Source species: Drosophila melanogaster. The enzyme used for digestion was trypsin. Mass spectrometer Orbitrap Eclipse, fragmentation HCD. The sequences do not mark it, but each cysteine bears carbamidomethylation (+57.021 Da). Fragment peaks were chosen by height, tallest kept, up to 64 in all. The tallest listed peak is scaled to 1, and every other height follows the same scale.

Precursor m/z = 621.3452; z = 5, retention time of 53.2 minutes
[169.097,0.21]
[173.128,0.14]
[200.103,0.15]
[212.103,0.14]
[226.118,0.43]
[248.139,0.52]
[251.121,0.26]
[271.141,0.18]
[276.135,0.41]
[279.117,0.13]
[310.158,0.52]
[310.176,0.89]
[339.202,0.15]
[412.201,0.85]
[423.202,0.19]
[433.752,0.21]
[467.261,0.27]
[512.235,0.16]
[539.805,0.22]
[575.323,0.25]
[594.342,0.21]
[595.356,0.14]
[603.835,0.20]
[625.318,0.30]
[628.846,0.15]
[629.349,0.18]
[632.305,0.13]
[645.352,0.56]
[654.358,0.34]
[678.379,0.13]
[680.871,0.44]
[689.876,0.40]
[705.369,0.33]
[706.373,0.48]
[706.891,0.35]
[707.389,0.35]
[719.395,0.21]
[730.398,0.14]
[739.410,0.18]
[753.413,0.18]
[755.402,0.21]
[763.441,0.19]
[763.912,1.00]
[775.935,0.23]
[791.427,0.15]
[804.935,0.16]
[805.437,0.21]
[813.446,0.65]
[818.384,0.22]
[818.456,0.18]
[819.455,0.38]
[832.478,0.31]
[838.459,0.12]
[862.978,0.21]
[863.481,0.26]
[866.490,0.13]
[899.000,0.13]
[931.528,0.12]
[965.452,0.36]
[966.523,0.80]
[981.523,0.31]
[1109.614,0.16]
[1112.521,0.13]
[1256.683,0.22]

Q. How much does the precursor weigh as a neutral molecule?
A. A neutral mass of 3101.690 Da follows from (m/z − 1.00728) × 5.

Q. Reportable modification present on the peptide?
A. The answer is no.

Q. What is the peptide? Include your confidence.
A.
#1 PQLQKPAPAFAGTAVVNGVFKDIKLSDYK (near certain)

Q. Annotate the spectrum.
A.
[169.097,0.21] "int PA"
[173.128,0.14] "?"
[200.103,0.15] "?"
[212.103,0.14] "?"
[226.118,0.43] "b2"
[248.139,0.52] "?"
[251.121,0.26] "?"
[271.141,0.18] "int VNG"
[276.135,0.41] "int FAG"
[279.117,0.13] "?"
[310.158,0.52] "?"
[310.176,0.89] "y2"
[339.202,0.15] "b3"
[412.201,0.85] "?"
[423.202,0.19] "?"
[433.752,0.21] "y7^2+"
[467.261,0.27] "b4"
[512.235,0.16] "y4"
[539.805,0.22] "b10^2+"
[575.323,0.25] "b11^2+"
[594.342,0.21] "?"
[595.356,0.14] "b5"
[603.835,0.20] "b12^2+"
[625.318,0.30] "y5"
[628.846,0.15] "y10^2+"
[629.349,0.18] "y10^2+ M+1"
[632.305,0.13] "?"
[645.352,0.56] "b13-18^2+"
[654.358,0.34] "b13^2+"
[678.379,0.13] "y11^2+"
[680.871,0.44] "b14-18^2+"
[689.876,0.40] "b14^2+"
[705.369,0.33] "?"
[706.373,0.48] "?"
[706.891,0.35] "y12^2+"
[707.389,0.35] "y12^2+ M+1"
[719.395,0.21] "?"
[730.398,0.14] "b15-18^2+"
[739.410,0.18] "b15^2+"
[753.413,0.18] "y6"
[755.402,0.21] "y13-17^2+"
[763.441,0.19] "b7"
[763.912,1.00] "y13^2+"
[775.935,0.23] "?"
[791.427,0.15] "?"
[804.935,0.16] "y14-17^2+"
[805.437,0.21] "y14-17^2+ M+1"
[813.446,0.65] "y14^2+"
[818.384,0.22] "?"
[818.456,0.18] "?"
[819.455,0.38] "?"
[832.478,0.31] "?"
[838.459,0.12] "?"
[862.978,0.21] "y15^2+"
[863.481,0.26] "y15^2+ M+1"
[866.490,0.13] "y7"
[899.000,0.13] "?"
[931.528,0.12] "b9"
[965.452,0.36] "?"
[966.523,0.80] "?"
[981.523,0.31] "y8"
[1109.614,0.16] "y9"
[1112.521,0.13] "?"
[1256.683,0.22] "y10"

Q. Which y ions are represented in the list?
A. y2, y4, y5, y6, y7, y8, y9, y10, y11, y12, y13, y14 and y15.

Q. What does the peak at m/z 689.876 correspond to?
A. You are looking at b14^2+ at m/z 689.876, which corresponds to the first 14 residues (PQLQKPAPAFAGTA), charge 2+.